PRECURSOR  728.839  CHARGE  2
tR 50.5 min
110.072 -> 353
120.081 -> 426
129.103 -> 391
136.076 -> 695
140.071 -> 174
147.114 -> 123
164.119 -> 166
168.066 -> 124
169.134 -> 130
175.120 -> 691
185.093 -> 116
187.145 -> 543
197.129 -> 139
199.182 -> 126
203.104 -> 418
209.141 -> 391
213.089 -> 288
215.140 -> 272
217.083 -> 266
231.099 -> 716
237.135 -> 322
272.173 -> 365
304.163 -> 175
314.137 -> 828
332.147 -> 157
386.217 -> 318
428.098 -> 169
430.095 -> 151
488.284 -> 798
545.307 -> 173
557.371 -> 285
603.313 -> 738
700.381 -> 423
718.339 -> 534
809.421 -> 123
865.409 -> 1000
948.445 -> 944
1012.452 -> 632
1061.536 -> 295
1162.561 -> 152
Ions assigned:
175.120  y1+ +R
304.163  y2+ +E
488.284  y4+ +AI
603.313  y5+ +D
718.339  y6+ +D
865.409  y7+ +F
1012.452  y8+ +M[Oxidation]
231.099  b2+ +TE
332.147  b3+ +T
948.445  y8-CH4SO+
1061.536  y9-CH4SO+
213.089  b2-H2O+
314.137  b3-H2O+
203.104  a2+
187.145  int(TI-CO)
197.129  int(TI-H2O)
215.140  int(TI)
120.081  immonium F
Peptide call: TETIM[Oxidation]FDDAIER, very strong
Modified residues: oxidation on M5
Molecular formula: C61H97N15O24S
Share of listed intensity explained: 63%
Cleavages seen: 9 of 11
Precursor neutral mass: 1455.663 Da
Residues the ladder does not order: T1-E2, A9-I10

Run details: The sample was taken from Homo sapiens. MS/MS fragmentation: HCD.